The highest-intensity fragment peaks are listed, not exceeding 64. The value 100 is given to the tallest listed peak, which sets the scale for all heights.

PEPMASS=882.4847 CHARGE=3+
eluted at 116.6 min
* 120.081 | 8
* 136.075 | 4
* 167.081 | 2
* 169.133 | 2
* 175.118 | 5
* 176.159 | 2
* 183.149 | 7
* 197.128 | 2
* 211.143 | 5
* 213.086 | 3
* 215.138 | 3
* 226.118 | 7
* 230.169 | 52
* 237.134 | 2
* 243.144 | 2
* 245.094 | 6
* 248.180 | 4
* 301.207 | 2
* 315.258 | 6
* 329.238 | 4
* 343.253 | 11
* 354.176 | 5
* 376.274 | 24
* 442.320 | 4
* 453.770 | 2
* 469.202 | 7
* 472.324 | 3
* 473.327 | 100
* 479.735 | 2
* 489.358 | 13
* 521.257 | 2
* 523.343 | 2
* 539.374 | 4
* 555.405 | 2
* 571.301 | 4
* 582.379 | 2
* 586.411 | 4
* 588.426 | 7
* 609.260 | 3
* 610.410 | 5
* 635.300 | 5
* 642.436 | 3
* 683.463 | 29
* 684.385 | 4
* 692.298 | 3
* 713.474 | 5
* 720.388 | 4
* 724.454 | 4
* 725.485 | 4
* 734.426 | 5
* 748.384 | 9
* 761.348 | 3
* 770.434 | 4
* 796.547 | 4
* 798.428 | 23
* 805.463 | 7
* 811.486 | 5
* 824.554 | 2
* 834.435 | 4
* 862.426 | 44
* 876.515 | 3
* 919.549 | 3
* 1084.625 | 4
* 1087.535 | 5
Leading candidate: (tmt)-SGM(ox)NLNPQQDGTTLFIPIPK(tmt) (prob. 0.99)
Monoisotopic mass: 2644.4300 Da
Precursor error: +0.9 ppm
Explained intensity: 69%
Backbone bonds with an ion: 10 of 19
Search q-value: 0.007
Source protein: Ribosome-recycling factor, mitochondrial (mRRF1, Q8T0M6)
Position in protein: 157-176
Protein's organism: Drosophila melanogaster
Precursor neutral mass: 2644.432 Da
Peak labels:
473.327,y2
230.169,tag ion
862.426,b6
683.463,y4
376.274,y1
798.428,b6-CH4SO
748.384,b5
120.081,Imm-F
226.118,internal PQ
469.202,internal PQQD
183.149,internal IP-CO
354.176,internal PQQ
1087.535,b8
635.300,b4
211.143,internal IP
720.388,a5
586.411,y3
796.547,y5
684.385,b5-CH4SO
834.435,a6
571.301,b4-CH4SO
215.138,internal TL
197.128,internal TL-H2O
521.257,b3

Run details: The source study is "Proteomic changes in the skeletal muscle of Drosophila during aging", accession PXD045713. The sample was obtained from Drosophila melanogaster. Conditions of this sample: run type: fraction series; strain: w1118; material: thorax (skeletal muscle), male; mixed conditions: age 1 week and 8 weeks; fraction: 4. Cleavage enzyme: trypsin. How were the spectra acquired? On Orbitrap Fusion, using HCD.